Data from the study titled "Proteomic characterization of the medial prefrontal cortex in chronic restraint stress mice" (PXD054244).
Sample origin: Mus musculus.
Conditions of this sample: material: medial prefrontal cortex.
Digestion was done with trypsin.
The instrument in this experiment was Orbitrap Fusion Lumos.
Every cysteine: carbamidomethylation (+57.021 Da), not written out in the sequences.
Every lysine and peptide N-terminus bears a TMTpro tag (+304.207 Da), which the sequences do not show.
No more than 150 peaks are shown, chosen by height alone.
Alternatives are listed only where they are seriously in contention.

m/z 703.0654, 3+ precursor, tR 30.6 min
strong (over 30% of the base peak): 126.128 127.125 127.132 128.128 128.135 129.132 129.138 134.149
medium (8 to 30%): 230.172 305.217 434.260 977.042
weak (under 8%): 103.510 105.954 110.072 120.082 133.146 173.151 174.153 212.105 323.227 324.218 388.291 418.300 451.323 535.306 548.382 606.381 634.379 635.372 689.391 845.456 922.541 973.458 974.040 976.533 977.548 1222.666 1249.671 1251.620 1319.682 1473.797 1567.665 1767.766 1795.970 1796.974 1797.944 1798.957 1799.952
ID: ETVPNPSRPTSWK
Estimated probability: 0.99
Modified residues: only the fixed ones
Formula: C82[13C]14H153N21[15N]4O27
Theoretical neutral mass: 2106.1719 Da
Mass error: +1.2 ppm
Bond coverage: 6 of 12
From protein: SAFB-like transcription modulator (Sltm, Q8CH25)
Organism: Mus musculus
Observed mass: 2106.174 Da
Residues whose order the peaks leave open: P4-N5, P6-R8, P9-W12
Matched peaks: 126.128 tag reporter, 127.125 tag reporter, 127.132 tag reporter, 128.128 tag reporter, 128.135 tag reporter, 129.132 tag reporter, 129.138 tag reporter, 133.146 tag reporter, 134.149 tag reporter, 305.217 tag ion, 434.260 b1, 451.323 y1, 535.306 b2, 606.381 a3, 634.379 b3, 845.456 b5, 922.541 y5, 1473.797 y10